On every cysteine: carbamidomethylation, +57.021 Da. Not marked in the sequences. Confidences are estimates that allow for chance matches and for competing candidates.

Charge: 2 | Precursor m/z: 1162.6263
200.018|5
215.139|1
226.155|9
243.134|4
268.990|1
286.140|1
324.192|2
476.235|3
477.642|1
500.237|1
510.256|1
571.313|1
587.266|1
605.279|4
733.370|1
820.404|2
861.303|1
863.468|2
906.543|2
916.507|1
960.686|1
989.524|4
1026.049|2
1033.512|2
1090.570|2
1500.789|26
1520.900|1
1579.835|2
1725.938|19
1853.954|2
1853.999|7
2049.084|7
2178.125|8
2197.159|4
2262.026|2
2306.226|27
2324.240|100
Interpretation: ELVEGAPKPLKENVSKEEAEK [near certain, 99%]
Modifications: none
Precursor mass error: +4.7 ppm
Explained intensity: 74%
Cleavages seen: 12 of 20
Protein: Large ribosomal subunit protein bL12 (rplL, A0A0B7GZL7)
Residues: 94-114
Order taken from the database: E1-L2, V3-E4, G5-A6, P7-K8, P9-E12, N13-V14
Fragment matches: 215.139 (a2), 243.134 (b2), 286.140 (VEG internal), 324.192 (b3-18), 476.235 (y4), 510.256 (b5-18), 587.266 (y5-18), 605.279 (y5), 733.370 (y6), 820.404 (y7), 863.468 (y15^2+), 989.524 (b18^2+), 1033.512 (y9), 1500.789 (y13), 1725.938 (y15), 1853.999 (y17), 2049.084 (b19), 2178.125 (b20), 2324.240 (p)

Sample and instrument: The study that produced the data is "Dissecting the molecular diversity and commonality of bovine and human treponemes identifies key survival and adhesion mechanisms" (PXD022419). Experimental condition: organism: Treponema phagedenis; material: cell pellet. Proteolysis was carried out with trypsin. Spectra were acquired on Q Exactive.